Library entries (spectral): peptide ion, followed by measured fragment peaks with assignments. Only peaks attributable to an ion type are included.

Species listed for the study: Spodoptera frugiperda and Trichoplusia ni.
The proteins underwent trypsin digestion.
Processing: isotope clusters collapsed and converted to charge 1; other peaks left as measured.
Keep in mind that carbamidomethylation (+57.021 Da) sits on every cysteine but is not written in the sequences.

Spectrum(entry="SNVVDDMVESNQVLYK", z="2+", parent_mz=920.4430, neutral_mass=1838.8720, peak_mz=[129.103,130.087,136.076,147.113,171.150,174.088,185.056,199.145,201.123,202.082,228.135,229.119,243.109,273.157,301.151,310.176,342.178,362.101,400.220,423.261,429.207,459.183,461.170,522.330,764.433,851.464,980.507,1079.573,1210.613,1325.638,1440.669,1539.732], i=[76,58,132,122,43,31,66,25,26,999,26,28,37,80,476,146,32,52,46,126,55,34,55,72,35,103,159,93,49,43,111,32], annotation=["y1-H2O","y1-NH3","immonium Y","y1","internal VV-CO","a2","b2-NH3","internal VV","internal VE-CO","b2","internal QV","internal VE","internal NQ","a3","b3","y2","internal NQV","internal DDM","b4","y3","internal SNQV","internal ESNQ","internal VDDM","y4","y6","y7","y8","y9","y10","y11","y12","y13"])
Confidence in the match: 0.99

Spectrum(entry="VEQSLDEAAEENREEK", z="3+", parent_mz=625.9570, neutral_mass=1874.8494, peak_mz=[129.103,130.087,147.113,201.123,229.118,258.146,316.115,426.201,427.182,675.346,804.382,815.868,933.427,1004.468,1075.500,1204.543,1319.573,1519.684,1629.728], i=[434,259,438,999,479,129,127,100,124,140,196,225,342,758,386,408,620,339,129], annotation=["y1-H2O","y1-NH3","y1","a2","b2","y2-H2O","internal DEA","b4-H2O","b4-NH3","y5","y6","y14-NH3++","y7","y8","y9","y10","y11","y13","y14-H2O"])
Confidence in the match: 0.99

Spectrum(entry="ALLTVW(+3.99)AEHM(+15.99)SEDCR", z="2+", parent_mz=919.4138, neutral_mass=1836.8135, peak_mz=[110.071,157.133,173.128,175.119,185.128,187.144,197.128,201.123,215.139,290.150,298.212,310.212,318.122,328.222,335.149,381.249,399.260,450.176,480.318,579.218,666.250,749.287,770.809,813.285,886.346,950.344,1015.388,1079.386,1086.425,1150.423,1276.499,1323.472,1340.497,1375.568,1439.568,1476.614,1540.614,1589.706,1653.689,1837.819], i=[55,308,88,64,535,44,79,100,141,42,210,65,34,34,999,404,224,75,119,39,145,161,30,75,278,165,217,93,359,153,455,99,187,205,35,220,45,29,45,58], annotation=["immonium H","a2","internal TV-CO","y1","b2","internal LT-CO","internal LT-H2O","internal TV","internal LT","internal VW(+3.99)","b3","internal LLT-H2O","y2-NH3","internal LLT","y2","b4-H2O","b4","y3","b5-H2O","y4","y5","y6-CH4SO","y12++","y6","y7-CH4SO","y7","y8-CH4SO","y8","y9-CH4SO","y9","y10-CH4SO","y10-NH3","y10","y11-CH4SO","y11","y12-CH4SO","y12","y13-CH4SO","y13","parent"])
Confidence in the match: 0.90

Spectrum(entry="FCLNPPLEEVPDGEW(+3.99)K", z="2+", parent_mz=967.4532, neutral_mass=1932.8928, peak_mz=[120.081,129.102,130.087,133.043,147.113,183.149,211.144,213.087,228.135,246.128,274.122,280.111,308.106,308.196,320.160,337.187,340.187,388.163,399.152,421.192,437.242,469.231,523.251,535.234,566.285,589.223,665.351,717.320,735.331,834.397,963.442,1092.478,1205.574,1302.621,1381.661,1399.674], i=[484,148,72,57,142,159,111,53,69,67,80,119,825,62,90,136,112,96,84,142,169,93,196,62,328,83,334,90,759,122,71,38,39,264,122,999], annotation=["immonium F","y1-H2O","y1-NH3","immonium C(cam)","y1","internal PL-CO","internal PL","internal PD","internal LN","internal CL-CO","internal CL","a2","b2","internal PPL","y2-NH3","y2","internal PLE","internal CLN","internal PDGE","b3","internal PPLE","internal PLEE","y4","b4","internal PPLEE","internal PDGEW(+3.99)","internal PPLEEV","y6-H2O","y6","y7","y8","y9","y10","y11","y12-H2O","y12"])
Confidence in the match: 0.90

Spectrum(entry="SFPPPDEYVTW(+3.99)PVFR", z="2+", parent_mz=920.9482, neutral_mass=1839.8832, peak_mz=[120.081,136.076,167.118,175.119,185.092,195.113,207.113,213.086,235.107,305.161,310.139,322.186,342.129,407.192,439.182,501.282,505.192,518.308,536.233,602.245,604.260,701.313,708.382,809.429,908.497,1071.562,1200.604,1315.630,1412.682,1491.725,1509.735,1606.788], i=[36,18,41,55,16,53,92,43,45,13,37,13,53,35,33,21,39,91,14,22,19,21,29,125,96,96,103,72,352,22,999,209], annotation=["immonium F","immonium Y","internal PP-CO","y1","internal PD-CO","internal PP","a2","internal PD","b2","y2-NH3","internal PPD","y2","internal PDE","internal PPPD","internal PPDE","y4-NH3","internal PDEY","y4","internal PPPDE","internal PPDEY","internal PDEYV","internal PPDEYV","y5","y6","y7","y8","y9","y10","y11","y12-H2O","y12","y13"])
Confidence in the match: 0.90